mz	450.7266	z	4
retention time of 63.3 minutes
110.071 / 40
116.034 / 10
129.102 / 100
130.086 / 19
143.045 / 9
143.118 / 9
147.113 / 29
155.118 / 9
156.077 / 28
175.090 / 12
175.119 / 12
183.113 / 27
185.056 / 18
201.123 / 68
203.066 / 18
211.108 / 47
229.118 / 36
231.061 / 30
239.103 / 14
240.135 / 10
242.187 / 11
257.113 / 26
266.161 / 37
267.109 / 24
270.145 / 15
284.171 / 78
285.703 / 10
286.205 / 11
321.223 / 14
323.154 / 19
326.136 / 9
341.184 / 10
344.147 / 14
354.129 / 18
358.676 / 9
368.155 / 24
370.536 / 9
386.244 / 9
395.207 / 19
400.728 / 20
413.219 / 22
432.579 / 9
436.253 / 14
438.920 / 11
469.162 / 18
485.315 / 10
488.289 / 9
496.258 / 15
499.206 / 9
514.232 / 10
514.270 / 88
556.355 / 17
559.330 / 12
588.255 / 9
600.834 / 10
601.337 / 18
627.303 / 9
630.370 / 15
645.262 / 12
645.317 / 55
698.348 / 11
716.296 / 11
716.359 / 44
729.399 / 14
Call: ELDELKKEVAMDDHK
Confidence: 90%
Other possibilities: -
Monoisotopic mass: 1798.8771 Da
Matched intensity: 24%
Bond coverage: 5 of 14
Observed mass: 1798.877 Da
Residues whose order the peaks leave open: E1-V9
Marked peaks:
110.071 / 40 "immonium H"
116.034 / 10 "?"
129.102 / 100 "y1-H2O"
130.086 / 19 "y1-NH3"
143.045 / 9 "?"
143.118 / 9 "?"
147.113 / 29 "y1"
155.118 / 9 "?"
156.077 / 28 "?"
175.090 / 12 "?"
175.119 / 12 "?"
183.113 / 27 "?"
185.056 / 18 "?"
201.123 / 68 "?"
203.066 / 18 "?"
211.108 / 47 "?"
229.118 / 36 "?"
231.061 / 30 "?"
239.103 / 14 "?"
240.135 / 10 "?"
242.187 / 11 "?"
257.113 / 26 "?"
266.161 / 37 "y2-H2O"
267.109 / 24 "?"
270.145 / 15 "?"
284.171 / 78 "y2"
285.703 / 10 "?"
286.205 / 11 "?"
321.223 / 14 "?"
323.154 / 19 "?"
326.136 / 9 "?"
341.184 / 10 "?"
344.147 / 14 "?"
354.129 / 18 "?"
358.676 / 9 "?"
368.155 / 24 "?"
370.536 / 9 "?"
386.244 / 9 "?"
395.207 / 19 "?"
400.728 / 20 "?"
413.219 / 22 "?"
432.579 / 9 "?"
436.253 / 14 "?"
438.920 / 11 "?"
469.162 / 18 "?"
485.315 / 10 "?"
488.289 / 9 "?"
496.258 / 15 "?"
499.206 / 9 "?"
514.232 / 10 "y4"
514.270 / 88 "?"
556.355 / 17 "?"
559.330 / 12 "?"
588.255 / 9 "?"
600.834 / 10 "?"
601.337 / 18 "?"
627.303 / 9 "?"
630.370 / 15 "?"
645.262 / 12 "y5"
645.317 / 55 "?"
698.348 / 11 "?"
716.296 / 11 "y6"
716.359 / 44 "?"
729.399 / 14 "?"

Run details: The sample was taken from Homo sapiens. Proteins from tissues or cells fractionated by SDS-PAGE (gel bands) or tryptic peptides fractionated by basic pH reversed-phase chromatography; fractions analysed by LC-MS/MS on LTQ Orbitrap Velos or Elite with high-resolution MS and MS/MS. Protein digestion was performed with trypsin. Fragmentation was done with HCD.